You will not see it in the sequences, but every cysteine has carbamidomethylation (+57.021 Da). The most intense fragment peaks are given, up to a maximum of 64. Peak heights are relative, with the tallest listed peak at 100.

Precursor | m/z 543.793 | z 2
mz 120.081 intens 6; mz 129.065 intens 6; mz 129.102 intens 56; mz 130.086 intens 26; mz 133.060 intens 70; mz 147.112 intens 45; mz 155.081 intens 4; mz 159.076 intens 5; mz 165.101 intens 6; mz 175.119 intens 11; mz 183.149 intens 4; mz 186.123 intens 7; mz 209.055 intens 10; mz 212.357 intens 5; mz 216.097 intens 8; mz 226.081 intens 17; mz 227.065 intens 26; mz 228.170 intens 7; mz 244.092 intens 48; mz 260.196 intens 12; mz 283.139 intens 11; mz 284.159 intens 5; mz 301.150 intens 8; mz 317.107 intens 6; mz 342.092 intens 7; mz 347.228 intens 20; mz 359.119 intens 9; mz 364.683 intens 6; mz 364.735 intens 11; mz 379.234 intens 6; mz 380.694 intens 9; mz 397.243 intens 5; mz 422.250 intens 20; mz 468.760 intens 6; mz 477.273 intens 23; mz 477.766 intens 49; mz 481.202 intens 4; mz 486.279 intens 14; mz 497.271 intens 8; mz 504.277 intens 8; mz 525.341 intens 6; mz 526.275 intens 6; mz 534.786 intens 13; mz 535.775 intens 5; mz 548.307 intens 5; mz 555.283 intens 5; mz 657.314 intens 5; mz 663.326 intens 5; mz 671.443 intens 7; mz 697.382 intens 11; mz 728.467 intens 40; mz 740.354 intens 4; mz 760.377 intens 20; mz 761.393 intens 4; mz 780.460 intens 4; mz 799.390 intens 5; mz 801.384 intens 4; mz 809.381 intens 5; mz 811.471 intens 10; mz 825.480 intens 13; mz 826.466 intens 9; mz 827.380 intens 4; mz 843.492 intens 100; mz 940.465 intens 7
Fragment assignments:
y1 147.11
y2 260.20
y3 347.23
y6 671.44
y7 728.47
y7++ 364.74
y8 843.49
y8++ 422.25
y9++ 486.28
b2 244.09
b3 359.12
b7 740.35
b8 827.38
b9 940.47
y1-H2O 129.10
y1-NH3 130.09
y5-H2O 525.34
y8-H2O 825.48
y8-NH3 826.47
y9-H2O++ 477.27
y9-NH3++ 477.77
b2-H2O 226.08
b2-NH3 227.07
b3-NH3 342.09
b8-H2O 809.38
a2 216.10
a8 799.39
parent-H2O++ 534.79
int GK 186.12
int PVS 284.16
int N[+0.9840]GK 301.15
int PVSL 397.24
Assignment: DQN[+0.9840]GKPVSLK (prob. 99%)
Modified residues: deamidation on N3; Chemical formula: C46H79N13O17; Theoretical neutral mass: 1085.5717 Da; Explained intensity: 69%; Bond coverage: 7 of 9; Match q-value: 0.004

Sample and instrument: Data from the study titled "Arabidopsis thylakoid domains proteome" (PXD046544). The analysed material came from Arabidopsis thaliana. Conditions of this sample: strain: Col-0; genotype: wild type; material: thylakoid stroma lamellae fraction. Digested with trypsin. Fragmentation was carried out by HCD, with Q Exactive as the instrument.